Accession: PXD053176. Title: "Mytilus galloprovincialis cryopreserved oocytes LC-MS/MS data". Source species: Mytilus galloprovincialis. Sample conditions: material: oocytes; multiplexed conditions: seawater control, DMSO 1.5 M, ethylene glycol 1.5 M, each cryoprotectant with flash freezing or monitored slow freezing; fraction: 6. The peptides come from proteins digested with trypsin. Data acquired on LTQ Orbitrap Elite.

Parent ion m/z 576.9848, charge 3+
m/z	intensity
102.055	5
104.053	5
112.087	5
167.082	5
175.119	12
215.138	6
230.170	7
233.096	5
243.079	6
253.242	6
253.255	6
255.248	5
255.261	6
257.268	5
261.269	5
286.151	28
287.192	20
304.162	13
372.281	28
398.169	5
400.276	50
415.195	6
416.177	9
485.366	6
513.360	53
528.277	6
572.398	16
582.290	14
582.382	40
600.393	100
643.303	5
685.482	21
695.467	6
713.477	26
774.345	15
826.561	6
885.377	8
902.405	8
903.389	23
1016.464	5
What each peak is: 175.119 = y1 | 304.162 = y2 | 643.303 = y5 | 774.345 = y6 | 903.389 = y7 | 1016.464 = y8 | 287.192 = b1 | 400.276 = b2 | 513.360 = b3 | 600.393 = b4 | 713.477 = b5 | 826.561 = b6 | 286.151 = y2-18 | 415.195 = y3-18 | 416.177 = y3-17 | 528.277 = y4-18 | 885.377 = y7-18 | 582.382 = b4-18 | 695.467 = b5-18 | 372.281 = a2 | 485.366 = a3 | 572.398 = a4 | 685.482 = a5 | 102.055 = immonium E | 104.053 = immonium M | 112.087 = immonium R-17 | 230.170 = intact tag
Assignment: [TMT6plex]-GILSLLEMN[Ammonia-loss]LEER
Reliability: 70%
Could also be: another sequence or form (30%)